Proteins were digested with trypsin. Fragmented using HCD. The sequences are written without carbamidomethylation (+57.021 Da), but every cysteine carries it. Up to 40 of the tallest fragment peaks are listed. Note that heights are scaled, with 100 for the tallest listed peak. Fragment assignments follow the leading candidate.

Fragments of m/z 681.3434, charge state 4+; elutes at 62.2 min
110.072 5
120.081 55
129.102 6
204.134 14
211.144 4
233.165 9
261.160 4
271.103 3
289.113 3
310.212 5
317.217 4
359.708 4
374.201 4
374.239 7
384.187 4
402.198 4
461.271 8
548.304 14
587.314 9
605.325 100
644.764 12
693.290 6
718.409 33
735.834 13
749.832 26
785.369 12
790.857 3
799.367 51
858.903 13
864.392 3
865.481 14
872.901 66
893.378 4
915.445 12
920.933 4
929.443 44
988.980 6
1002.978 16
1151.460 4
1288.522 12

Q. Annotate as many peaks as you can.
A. y7 605.325; b14++ 872.901; F immonium 120.081; b13++ 799.367; b15++ 929.443; y8 718.409; b12++ 749.832; b16++ 1002.978; y6 548.304; y2 204.134; y9 865.481; b10 1288.522; b10++ 644.764; y7-H2O 587.314; FL-CO internal 233.165; y5 461.271; y4 374.239; b11++ 693.290; y1-H2O 129.102; H immonium 110.072; PLV internal 310.212; y8++ 359.708; PL internal 211.144; FL internal 261.160; b9 1151.460; b15-NH3++ 920.933; y3 317.217; b7 893.378; b13-NH3++ 790.857; b14-NH3++ 864.392; GSSG internal 289.113

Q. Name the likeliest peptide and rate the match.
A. KENGWYDEEHPLVFLFLGSSGIGK
Probability correct: 99%

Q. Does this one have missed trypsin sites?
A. 1 altogether: after K1.

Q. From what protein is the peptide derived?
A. Mitochondrial disaggregase (CLPB, Q9H078), residues 364 to 387.

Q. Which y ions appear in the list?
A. y2, y3, y4, y5, y6, y7, y8 and y9.